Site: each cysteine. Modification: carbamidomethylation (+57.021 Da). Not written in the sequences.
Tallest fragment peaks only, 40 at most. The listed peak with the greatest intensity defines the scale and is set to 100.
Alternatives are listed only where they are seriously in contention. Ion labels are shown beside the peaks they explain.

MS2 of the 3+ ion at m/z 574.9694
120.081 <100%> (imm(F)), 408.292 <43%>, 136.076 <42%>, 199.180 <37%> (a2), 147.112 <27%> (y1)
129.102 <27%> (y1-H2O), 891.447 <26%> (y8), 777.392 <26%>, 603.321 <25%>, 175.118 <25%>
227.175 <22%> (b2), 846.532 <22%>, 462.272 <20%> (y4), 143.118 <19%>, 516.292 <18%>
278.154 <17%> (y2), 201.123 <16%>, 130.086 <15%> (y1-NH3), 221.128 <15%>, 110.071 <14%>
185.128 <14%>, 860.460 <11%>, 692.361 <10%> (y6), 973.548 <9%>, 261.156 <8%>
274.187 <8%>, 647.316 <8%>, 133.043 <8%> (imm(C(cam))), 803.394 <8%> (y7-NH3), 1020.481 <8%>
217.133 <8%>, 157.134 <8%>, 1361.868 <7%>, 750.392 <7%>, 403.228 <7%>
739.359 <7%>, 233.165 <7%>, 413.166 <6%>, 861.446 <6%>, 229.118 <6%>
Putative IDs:
#1 ILLANCFAQTEALMK (0.90)
Modified residues: only the fixed ones
Bond coverage: 6 of 14
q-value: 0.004
Organism: Apis mellifera

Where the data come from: Material from Apis mellifera was analysed. Digestion was done with trypsin. The instrument used was Q Exactive.